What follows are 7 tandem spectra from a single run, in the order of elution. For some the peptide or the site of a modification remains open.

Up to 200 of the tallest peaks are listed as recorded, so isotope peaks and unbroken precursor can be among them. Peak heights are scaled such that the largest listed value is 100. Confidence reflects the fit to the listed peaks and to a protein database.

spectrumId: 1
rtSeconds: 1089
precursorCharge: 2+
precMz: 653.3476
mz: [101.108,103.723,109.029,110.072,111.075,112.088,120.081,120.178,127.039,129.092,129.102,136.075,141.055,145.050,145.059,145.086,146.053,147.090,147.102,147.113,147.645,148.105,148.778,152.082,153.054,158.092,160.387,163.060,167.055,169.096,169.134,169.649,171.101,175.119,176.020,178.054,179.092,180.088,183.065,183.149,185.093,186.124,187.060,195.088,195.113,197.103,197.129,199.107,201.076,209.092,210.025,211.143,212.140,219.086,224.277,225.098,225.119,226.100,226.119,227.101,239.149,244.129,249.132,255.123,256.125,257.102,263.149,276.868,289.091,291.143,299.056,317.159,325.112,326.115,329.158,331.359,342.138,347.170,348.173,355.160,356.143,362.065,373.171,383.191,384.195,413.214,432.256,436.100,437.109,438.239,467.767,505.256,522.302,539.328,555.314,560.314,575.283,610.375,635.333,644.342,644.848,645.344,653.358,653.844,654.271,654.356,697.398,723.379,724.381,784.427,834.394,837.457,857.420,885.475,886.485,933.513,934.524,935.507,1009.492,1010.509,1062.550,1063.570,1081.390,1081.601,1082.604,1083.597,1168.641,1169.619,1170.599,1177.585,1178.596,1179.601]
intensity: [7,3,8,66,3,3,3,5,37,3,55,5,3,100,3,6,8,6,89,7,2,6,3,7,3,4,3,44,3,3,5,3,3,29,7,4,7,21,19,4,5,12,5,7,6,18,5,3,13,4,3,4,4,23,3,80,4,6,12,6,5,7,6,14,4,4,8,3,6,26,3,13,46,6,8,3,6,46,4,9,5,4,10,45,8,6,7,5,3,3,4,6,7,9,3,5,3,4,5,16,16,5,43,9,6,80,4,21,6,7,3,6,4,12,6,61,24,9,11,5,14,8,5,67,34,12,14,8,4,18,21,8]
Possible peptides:
- HSPVTSSAPGPLR	95%
Peak identities:
imm. H	110.072
imm. H 13C	111.075
imm. R-NH3	112.088
y1-NH3	158.092
y1	175.119
a2	197.103
b2	225.098
b2 13C	226.100
int APG	226.119
y5-NH3	522.302
y5	539.328
y6	610.375
p-H2O++	644.342
p-H2O++ 13C	644.848
p-H2O++ 13C2	645.344
y7	697.398
y8	784.427
y9	885.475
y9 13C	886.485
y11-H2O	1063.570
y11	1081.601
y11 13C	1082.604
y12	1168.641
Probable co-eluting peptide: KDEPIYQASVR/2 at m/z 653.34, with b2 244.129, b3 373.171, y4 432.256, y5 560.314, y6 723.379, y8 933.513, y9 1062.550, y10 1177.585

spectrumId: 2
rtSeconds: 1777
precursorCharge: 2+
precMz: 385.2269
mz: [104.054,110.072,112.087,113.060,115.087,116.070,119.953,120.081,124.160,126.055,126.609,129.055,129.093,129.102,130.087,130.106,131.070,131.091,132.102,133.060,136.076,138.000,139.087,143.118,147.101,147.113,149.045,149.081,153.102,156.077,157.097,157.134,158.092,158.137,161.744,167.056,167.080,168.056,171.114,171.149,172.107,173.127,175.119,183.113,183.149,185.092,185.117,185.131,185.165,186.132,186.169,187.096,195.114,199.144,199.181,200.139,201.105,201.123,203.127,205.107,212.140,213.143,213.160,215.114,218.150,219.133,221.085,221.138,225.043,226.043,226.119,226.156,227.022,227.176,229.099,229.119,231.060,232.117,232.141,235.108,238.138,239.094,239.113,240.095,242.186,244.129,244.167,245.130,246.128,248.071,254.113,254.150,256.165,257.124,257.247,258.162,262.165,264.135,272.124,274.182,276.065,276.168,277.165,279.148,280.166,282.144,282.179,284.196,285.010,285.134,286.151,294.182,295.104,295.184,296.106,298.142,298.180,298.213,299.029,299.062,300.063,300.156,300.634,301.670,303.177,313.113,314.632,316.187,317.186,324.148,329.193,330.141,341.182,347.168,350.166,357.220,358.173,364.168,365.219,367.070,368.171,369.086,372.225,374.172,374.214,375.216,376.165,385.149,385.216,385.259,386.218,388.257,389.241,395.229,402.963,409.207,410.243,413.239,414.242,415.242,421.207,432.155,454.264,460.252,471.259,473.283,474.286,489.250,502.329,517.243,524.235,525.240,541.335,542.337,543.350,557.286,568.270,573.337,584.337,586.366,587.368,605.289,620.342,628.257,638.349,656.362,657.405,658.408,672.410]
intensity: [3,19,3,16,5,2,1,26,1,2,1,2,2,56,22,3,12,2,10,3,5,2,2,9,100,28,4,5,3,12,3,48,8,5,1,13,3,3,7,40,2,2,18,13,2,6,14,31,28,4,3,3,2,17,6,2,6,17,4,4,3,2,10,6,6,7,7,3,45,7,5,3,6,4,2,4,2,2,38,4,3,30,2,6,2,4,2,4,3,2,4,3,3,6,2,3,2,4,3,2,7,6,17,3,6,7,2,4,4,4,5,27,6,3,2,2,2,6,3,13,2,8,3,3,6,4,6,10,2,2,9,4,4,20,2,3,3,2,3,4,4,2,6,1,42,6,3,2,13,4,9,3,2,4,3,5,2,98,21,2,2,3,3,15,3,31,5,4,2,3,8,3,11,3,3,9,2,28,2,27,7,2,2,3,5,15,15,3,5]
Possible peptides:
- LDKPPSI	45%
- LDKPPSL	45%
Peak identities (top candidate):
y1	132.102
a2	201.123
y2	219.133
b2	229.119
y5-H2O++	262.165
y3-H2O	298.180
y3	316.187
y4-H2O	395.229
y4	413.239
y4 13C	414.242
y4 13C2	415.242
b4	454.264
y5	541.335
y5 13C	542.337
b6-H2O	620.342
b6	638.349
y6	656.362

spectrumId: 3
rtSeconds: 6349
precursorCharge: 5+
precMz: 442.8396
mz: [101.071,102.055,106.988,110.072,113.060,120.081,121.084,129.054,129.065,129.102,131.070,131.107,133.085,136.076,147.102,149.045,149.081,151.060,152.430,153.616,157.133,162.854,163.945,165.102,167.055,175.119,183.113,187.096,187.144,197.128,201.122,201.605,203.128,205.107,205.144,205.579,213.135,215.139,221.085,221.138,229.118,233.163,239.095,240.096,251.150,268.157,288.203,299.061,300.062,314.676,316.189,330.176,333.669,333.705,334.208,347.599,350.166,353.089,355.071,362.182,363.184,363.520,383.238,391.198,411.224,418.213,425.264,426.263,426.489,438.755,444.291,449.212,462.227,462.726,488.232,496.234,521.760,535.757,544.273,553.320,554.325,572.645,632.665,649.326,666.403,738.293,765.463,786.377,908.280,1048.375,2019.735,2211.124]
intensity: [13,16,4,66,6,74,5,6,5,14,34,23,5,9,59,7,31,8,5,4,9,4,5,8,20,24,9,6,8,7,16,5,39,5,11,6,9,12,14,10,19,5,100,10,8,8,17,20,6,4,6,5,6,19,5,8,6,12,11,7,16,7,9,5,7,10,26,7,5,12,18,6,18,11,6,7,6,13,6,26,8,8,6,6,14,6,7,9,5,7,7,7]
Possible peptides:
- ELHSSLHHFQVEVLQHLR at M+1	90%
Peak identities:
imm. Q	101.071
a1	102.055
imm. H	110.072
imm. F	120.081
imm. F 13C	121.084
y1	175.119
y3++	213.135
a2	215.139
y2	288.203
y5++	333.705
y5++ 13C	334.208
b3-H2O	362.182
y6++	383.238
y3	425.264
y7-H2O++	438.755
b4-H2O	449.212
b8-H2O++	462.227
b8-H2O++ 13C	462.726
b9-H2O++	535.757
y4	553.320
y4 13C	554.325
b6-H2O	649.326
y5	666.403
y6	765.463
b7-H2O	786.377

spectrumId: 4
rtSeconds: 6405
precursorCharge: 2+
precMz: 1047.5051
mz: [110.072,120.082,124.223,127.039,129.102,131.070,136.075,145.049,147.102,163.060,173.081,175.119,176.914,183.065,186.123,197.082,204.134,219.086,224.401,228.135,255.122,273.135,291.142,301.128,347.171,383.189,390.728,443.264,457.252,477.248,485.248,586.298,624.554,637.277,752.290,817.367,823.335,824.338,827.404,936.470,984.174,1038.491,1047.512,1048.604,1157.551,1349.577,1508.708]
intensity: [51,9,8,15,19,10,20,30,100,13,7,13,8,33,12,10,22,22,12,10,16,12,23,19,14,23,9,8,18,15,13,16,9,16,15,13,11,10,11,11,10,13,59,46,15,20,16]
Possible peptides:
- LAYHTAC[Carbamidomethyl]VQLLADC[Carbamidomethyl]C[Carbamidomethyl]IGK at M+1	90%
Peak identities:
imm. H	110.072
y1-H2O	129.102
imm. Y	136.075
y2-H2O	186.123
y2	204.134
a4	457.252
y4	477.248
b4	485.248
b5	586.298
y5	637.277
b7	817.367
y7	823.335
y7 13C	824.338
p-NH3++	1038.491

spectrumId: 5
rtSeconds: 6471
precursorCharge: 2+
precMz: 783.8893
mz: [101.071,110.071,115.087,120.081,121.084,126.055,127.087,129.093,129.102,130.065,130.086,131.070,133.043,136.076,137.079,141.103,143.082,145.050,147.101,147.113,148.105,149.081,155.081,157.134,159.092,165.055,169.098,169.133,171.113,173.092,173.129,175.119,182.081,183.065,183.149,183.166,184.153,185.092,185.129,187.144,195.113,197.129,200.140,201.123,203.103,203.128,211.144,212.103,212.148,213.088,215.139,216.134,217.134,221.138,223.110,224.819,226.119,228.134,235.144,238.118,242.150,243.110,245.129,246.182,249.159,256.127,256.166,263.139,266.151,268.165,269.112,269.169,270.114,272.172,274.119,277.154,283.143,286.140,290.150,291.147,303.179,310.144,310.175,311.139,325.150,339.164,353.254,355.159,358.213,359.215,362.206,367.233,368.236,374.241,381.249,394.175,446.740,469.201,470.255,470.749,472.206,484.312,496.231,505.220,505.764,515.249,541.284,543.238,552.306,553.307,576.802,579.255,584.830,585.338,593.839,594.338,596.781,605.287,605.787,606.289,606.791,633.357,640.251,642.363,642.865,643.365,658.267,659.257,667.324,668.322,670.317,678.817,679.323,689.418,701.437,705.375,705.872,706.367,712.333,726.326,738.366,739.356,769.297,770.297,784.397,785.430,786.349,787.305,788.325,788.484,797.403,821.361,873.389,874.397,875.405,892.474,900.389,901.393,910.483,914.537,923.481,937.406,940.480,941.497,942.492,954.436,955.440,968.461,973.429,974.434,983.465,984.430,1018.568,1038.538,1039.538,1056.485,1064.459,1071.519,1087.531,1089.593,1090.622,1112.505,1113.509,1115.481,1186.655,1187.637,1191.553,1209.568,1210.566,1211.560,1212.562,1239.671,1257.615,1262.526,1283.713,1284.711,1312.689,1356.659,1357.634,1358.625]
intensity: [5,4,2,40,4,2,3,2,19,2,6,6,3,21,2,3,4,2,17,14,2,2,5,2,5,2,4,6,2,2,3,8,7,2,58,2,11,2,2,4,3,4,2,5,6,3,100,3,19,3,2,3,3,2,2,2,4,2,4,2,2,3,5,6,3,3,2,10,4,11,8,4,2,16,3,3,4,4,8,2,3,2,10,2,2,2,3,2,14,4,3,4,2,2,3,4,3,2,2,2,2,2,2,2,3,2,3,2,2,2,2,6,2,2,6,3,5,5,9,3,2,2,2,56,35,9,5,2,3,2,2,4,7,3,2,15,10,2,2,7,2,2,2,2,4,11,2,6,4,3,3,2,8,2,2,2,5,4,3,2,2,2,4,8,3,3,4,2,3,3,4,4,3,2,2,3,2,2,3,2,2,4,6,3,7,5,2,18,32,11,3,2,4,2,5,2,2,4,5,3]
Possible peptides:
- PLFPGTSEADEIYK	99%
Peak identities:
imm. F	120.081
imm. F 13C	121.084
y1-H2O	129.102
y1-NH3	130.086
imm. Y	136.076
imm. Y 13C	137.079
y1	147.113
a2	183.149
a2 13C	184.153
b2	211.144
b2 13C	212.148
int PGT-H2O	238.118
int PGT	256.127
y2	310.175
b3	358.213
b3 13C	359.215
int PGTSE	472.206
int PGTSEA	543.238
y4	552.306
y11-NH3++	596.781
y11++	605.287
y5	667.324
y5 13C	668.322
y12-NH3++	670.317
y12++	678.817
y6	738.366
y8-NH3	937.406
y8	954.436
y8 13C	955.440
y10	1112.505
y11-H2O	1191.553
y11	1209.568
b12	1257.615

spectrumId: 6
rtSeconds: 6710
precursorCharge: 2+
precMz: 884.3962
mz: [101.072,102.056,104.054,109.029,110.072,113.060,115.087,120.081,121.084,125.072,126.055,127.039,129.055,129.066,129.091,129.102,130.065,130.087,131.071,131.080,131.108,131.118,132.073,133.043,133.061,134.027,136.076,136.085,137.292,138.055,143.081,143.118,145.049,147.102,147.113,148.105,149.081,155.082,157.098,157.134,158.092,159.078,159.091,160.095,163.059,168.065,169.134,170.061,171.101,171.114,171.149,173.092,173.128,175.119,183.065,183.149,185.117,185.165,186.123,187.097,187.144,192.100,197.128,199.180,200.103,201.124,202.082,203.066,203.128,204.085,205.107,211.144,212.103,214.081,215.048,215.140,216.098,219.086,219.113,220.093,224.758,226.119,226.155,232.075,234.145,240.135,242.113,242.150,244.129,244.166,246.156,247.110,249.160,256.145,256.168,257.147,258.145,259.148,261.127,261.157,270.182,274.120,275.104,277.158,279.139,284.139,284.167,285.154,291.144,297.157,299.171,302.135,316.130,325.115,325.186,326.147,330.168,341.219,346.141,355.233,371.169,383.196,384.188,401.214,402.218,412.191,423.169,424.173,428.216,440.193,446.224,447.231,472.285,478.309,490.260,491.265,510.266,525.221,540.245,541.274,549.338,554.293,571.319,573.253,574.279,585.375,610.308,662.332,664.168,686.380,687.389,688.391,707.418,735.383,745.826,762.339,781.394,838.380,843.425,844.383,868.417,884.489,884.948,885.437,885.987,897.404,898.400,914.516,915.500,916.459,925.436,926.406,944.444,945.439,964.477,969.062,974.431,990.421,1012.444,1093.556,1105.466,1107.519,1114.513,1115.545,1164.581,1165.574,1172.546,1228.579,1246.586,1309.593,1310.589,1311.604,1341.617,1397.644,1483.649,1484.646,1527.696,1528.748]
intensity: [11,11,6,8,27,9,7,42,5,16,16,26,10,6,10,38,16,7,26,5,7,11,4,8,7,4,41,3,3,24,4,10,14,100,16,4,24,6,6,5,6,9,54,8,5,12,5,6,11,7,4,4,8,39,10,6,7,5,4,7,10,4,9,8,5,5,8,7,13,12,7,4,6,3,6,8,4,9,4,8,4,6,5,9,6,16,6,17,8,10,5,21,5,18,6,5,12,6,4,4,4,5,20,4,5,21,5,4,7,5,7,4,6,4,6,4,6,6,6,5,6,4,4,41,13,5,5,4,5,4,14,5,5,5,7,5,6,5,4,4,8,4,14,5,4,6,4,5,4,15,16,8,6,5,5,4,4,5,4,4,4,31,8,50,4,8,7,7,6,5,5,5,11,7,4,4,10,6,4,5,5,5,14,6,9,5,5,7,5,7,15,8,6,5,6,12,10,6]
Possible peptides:
- AGADINFMNEYQEHK at M+1	40%
Peak identities:
a2	101.072
imm. E	102.056
imm. M	104.054
imm. H	110.072
imm. F	120.081
imm. F 13C	121.084
b2	129.066
y1-H2O	129.102
y1-NH3	130.087
imm. Y	136.076
y1	147.113
b3	200.103
y2	284.167
b5	428.216
b6-NH3	525.221
y4	541.274

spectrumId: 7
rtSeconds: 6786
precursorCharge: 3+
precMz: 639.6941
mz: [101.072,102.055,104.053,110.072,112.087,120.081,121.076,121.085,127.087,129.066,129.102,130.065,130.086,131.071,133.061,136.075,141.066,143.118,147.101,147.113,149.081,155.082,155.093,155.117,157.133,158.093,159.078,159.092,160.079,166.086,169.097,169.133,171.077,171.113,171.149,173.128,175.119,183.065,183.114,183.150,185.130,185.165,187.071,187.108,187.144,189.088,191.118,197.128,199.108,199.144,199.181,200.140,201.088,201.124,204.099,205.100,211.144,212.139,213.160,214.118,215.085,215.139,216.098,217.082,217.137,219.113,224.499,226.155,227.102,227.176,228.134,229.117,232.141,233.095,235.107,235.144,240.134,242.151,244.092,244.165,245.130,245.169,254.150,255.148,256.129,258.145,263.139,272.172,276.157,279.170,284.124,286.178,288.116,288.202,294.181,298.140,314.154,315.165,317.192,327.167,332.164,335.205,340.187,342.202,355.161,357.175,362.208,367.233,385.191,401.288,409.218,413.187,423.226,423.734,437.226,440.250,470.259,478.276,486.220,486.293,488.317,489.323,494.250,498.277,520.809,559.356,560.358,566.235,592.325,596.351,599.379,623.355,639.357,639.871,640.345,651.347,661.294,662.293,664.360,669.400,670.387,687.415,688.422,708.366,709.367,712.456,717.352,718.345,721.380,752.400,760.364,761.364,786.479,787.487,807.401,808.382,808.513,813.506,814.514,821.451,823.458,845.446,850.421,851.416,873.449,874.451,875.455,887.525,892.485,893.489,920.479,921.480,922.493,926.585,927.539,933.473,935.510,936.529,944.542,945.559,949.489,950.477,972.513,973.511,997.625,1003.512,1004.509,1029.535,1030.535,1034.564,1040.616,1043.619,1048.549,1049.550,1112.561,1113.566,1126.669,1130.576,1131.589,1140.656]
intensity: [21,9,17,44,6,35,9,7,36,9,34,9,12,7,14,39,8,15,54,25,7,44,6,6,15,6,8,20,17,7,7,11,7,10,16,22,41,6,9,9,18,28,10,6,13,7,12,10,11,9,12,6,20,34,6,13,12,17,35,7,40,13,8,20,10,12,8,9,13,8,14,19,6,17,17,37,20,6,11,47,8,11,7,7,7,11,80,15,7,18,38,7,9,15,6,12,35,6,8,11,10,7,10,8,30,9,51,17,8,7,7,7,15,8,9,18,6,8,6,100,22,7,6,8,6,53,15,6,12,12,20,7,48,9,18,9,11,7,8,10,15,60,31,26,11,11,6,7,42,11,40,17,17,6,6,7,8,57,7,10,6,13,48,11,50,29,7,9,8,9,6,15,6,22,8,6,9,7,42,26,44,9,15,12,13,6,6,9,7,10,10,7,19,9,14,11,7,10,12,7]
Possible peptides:
- YDRPEVLVGTVQASLLR at M+1	99%
Peak identities:
imm. Q	101.072
imm. E	102.055
imm. R-NH3	112.087
imm. Y	136.075
y1-NH3	158.093
y1	175.119
y2	288.202
y6-H2O++	335.205
y3	401.288
b7++	437.226
y4	488.317
y4 13C	489.323
y5	559.356
y5 13C	560.358
p+++	639.357
b5	661.294
b5 13C	662.293
y6-H2O	669.400
y6-NH3	670.387
y6	687.415
y6 13C	688.422
b6	760.364
b6 13C	761.364
y7	786.479
y7 13C	787.487
a7	845.446
b7	873.449
b7 13C	874.451
b7 13C2	875.455
y8	887.525
y9-NH3	927.539
y9	944.542
b8	972.513
b8 13C	973.511
b9	1029.535
b9 13C	1030.535
y10	1043.619
b10-H2O	1112.561
b10-H2O 13C	1113.566
b10	1130.576
b10 13C	1131.589

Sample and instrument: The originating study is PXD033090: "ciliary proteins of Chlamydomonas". In terms of species, the sample is from Chlamydomonas reinhardtii. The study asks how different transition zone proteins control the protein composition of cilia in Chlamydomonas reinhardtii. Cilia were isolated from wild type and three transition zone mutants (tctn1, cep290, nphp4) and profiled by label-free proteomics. Cilia isolated by pH shock deciliation and sucrose gradient; RIPA lysis, acetone precipitation, reduction/alkylation, trypsin digestion in SDC; nano-LC C18 (EASY-nLC1200) on Q Exactive HF-X, DDA top 20 HCD; label-free quantification. Experimental condition: strain: 21gr (CC-1690, mt+); genotype: wild type; material: cilia. Protease for the digest: trypsin. The spectra were recorded with HCD fragmentation.